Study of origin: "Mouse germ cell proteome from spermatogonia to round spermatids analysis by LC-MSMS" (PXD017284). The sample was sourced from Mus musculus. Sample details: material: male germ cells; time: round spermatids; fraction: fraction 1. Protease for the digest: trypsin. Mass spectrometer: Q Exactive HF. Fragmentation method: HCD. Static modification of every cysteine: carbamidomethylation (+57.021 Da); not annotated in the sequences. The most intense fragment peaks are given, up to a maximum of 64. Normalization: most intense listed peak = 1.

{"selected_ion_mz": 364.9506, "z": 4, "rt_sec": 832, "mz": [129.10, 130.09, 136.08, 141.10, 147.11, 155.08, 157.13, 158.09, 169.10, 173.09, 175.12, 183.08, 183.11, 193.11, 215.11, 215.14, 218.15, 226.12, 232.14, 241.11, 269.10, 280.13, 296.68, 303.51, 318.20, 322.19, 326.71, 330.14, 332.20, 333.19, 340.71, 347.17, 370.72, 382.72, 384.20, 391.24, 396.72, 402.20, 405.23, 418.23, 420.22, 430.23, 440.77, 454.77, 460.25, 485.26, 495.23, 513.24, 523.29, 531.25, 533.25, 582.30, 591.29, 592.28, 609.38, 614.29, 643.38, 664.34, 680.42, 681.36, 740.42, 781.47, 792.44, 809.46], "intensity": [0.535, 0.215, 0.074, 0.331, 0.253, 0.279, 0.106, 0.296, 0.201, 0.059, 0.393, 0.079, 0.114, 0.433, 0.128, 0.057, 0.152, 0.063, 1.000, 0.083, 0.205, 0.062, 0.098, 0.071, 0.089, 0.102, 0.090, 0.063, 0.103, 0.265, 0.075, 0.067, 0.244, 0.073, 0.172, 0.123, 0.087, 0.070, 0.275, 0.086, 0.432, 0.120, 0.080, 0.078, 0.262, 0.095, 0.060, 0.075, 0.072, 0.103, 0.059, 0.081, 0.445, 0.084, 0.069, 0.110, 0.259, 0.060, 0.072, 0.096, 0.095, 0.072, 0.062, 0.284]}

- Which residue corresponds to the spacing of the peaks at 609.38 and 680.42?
  A gap of 71.04 fits alanine (A), residue mass 71.04.

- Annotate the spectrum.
  175.12: y1+ +R | 232.14: y2+ +G | 333.19: y3+ +T | 420.22: y4+ +S | 609.38: b5+ | 680.42: b6+ +A | 340.71: b6++ | 809.46: b7+ +E | 405.23: b7++ | 454.77: b8++ +V | 158.09: y1-NH3+ | 215.11: y2-NH3+ | 531.25: y5-H2O+ | 296.68: b5-NH3++ | 332.20: b6-NH3++ | 792.44: b7-NH3+ | 396.72: b7-NH3++ | 781.47: a7+

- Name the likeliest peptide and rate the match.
  * KVRPQAEVESTGR	0.99

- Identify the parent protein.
  Coiled-coil domain-containing protein 40 (Ccdc40, Q8BI79), residues 131 to 143.

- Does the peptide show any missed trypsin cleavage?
  The enzyme failed to cut after K1, giving a count of 1.